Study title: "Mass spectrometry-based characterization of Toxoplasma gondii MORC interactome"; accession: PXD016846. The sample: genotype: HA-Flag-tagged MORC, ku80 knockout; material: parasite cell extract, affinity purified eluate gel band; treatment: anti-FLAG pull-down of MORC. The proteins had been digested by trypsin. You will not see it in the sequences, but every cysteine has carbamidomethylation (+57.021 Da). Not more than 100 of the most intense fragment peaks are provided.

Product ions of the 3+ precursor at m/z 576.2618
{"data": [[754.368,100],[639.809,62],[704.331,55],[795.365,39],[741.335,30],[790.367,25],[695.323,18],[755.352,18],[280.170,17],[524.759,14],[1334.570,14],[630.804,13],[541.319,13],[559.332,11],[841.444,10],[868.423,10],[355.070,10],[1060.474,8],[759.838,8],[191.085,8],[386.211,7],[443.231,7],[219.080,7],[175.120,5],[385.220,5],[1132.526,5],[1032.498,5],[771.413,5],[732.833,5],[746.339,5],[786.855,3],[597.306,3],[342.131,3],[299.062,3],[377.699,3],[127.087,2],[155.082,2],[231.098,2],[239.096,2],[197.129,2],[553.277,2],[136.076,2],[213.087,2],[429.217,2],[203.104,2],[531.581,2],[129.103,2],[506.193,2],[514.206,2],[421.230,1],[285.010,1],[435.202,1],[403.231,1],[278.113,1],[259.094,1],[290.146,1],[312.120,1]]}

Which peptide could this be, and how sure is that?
{"M(+15.99)ATEETYNPDLRDR": "confident"}

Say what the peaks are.
136.076 imm. Y, 155.082 b2-CH4SO, 175.120 y1, 191.085 a2, 203.104 int. TE-CO, 213.087 int. PD, 219.080 b2, 231.098 int. TE, 259.094 int. EE, 278.113 int. YN, 280.170 y4++, 290.146 y2, 377.699 y6-NH3++, 385.220 int. DLR, 386.211 y6++, 429.217 y3-NH3, 443.231 y7++, 524.759 y8++, 541.319 y4-H2O, 559.332 y4, 630.804 y10-H2O++, 639.809 y10++, 695.323 y11-H2O++, 704.331 y11++, 746.339 y12-NH3++, 771.413 y6, 790.367 y13++, 868.423 y7-NH3

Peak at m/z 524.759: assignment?
That peak, m/z 524.759, is y8++: the last 8 residues (YNPDLRDR), charge 2+.